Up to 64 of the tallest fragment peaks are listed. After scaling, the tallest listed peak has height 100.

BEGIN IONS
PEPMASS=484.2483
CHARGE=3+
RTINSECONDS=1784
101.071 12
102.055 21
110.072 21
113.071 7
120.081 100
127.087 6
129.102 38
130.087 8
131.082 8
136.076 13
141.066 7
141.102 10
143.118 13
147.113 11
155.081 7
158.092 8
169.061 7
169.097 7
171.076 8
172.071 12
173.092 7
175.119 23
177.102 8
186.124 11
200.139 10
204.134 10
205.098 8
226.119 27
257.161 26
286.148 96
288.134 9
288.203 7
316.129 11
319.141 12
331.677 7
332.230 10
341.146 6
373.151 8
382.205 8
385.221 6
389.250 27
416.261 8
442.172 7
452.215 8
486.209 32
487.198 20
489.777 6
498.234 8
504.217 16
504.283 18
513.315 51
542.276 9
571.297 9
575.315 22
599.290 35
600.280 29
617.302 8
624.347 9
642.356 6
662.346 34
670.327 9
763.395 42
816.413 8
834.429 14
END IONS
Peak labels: a1 at 101.071, Imm-F at 120.081, y1-H2O at 129.102, y1-NH3 at 130.087, y1 at 147.113, internal AT-H2O at 155.081, a2 at 158.092, b2-NH3 at 169.061, internal GN at 172.071, internal AT at 173.092, internal GF-CO at 177.102, internal GF at 205.098, b3-NH3 at 316.129, internal FGN at 319.141, y6^2+ at 331.677, y2 at 332.230, b4-NH3 at 373.151, y7^2+ at 382.205, y3 at 389.250, b5-H2O at 486.209, b5-NH3 at 487.198, b5 at 504.217, y4 at 504.283, y5 at 575.315, b6-H2O at 599.290, b6-NH3 at 600.280, b6 at 617.302, y6 at 662.346, b7-H2O at 670.327, y7 at 763.395, y8-H2O at 816.413, y8 at 834.429
Sequence: QGFGNIATSADGK(cam)K
Probability correct: 75%
Observed mass: 1449.723 Da

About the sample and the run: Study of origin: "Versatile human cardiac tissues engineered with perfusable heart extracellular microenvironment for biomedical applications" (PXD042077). Organism of origin: Sus scrofa domesticus. Sample details: material: decellularized heart extracellular matrix hydrogel. Enzyme: trypsin. Precursors were fragmented using HCD; instrument: Q Exactive HF.